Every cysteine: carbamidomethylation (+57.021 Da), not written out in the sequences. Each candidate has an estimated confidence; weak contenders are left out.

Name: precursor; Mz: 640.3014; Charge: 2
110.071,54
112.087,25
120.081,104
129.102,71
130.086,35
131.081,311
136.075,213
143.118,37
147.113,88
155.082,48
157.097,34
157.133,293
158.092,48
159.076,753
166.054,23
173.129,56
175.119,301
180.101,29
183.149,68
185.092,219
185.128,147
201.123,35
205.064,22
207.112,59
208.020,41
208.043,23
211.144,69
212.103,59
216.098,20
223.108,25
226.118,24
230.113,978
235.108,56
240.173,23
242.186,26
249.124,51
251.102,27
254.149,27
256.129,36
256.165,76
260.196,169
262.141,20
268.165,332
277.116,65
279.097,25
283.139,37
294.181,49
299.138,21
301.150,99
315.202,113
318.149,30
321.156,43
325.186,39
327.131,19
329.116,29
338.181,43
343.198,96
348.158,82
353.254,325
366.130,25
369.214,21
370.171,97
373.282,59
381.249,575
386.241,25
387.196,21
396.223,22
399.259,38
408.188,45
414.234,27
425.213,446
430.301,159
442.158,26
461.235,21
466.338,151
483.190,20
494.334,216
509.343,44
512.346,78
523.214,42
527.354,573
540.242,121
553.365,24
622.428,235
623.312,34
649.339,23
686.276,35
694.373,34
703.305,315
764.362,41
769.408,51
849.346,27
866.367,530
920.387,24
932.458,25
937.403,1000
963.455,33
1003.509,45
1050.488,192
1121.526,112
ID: SAAIAYYDSYR, probability 99%
Share of listed intensity explained: 57% | Bond coverage: 9 of 10 | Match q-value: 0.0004 | Precursor neutral mass: 1278.588 Da | Peptide ends: one end was not made by the enzyme | Stretches of unproven order: S1-A2
Peak assignments: y1 +R = 175.119; y2 +Y = 338.181; y3 +S = 425.213; y4 +D = 540.242; y5 +Y = 703.305; y6 +Y = 866.367; y7 +A = 937.403; y8 +I = 1050.488; y9 +A = 1121.526; b2 +SA = 159.076; b3 +A = 230.113; b4 +I = 343.198; b5 +A = 414.234; y1-NH3 = 158.092; y2-NH3 = 321.156; y3-NH3 = 408.188; y4-NH3 = 523.214; y5-NH3 = 686.276; y6-NH3 = 849.346; b3-H2O = 212.103; b4-H2O = 325.186; b5-H2O = 396.223; a2 = 131.081; a4 = 315.202; a5 = 386.241; int AI-CO = 157.133; int AI = 185.128; int AY-CO = 207.112; int SY-CO = 223.108; int AY = 235.108; int SY = 251.102; int AAI = 256.165; int YD = 279.097; int YY-CO = 299.138; int YY = 327.131; int YDS = 366.130; int YYD = 442.158; R-NH3 immonium = 112.087; Y immonium = 136.075

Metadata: Proteolytic enzyme: trypsin. Peptides were fragmented with HCD and the spectra were recorded on Q Exactive.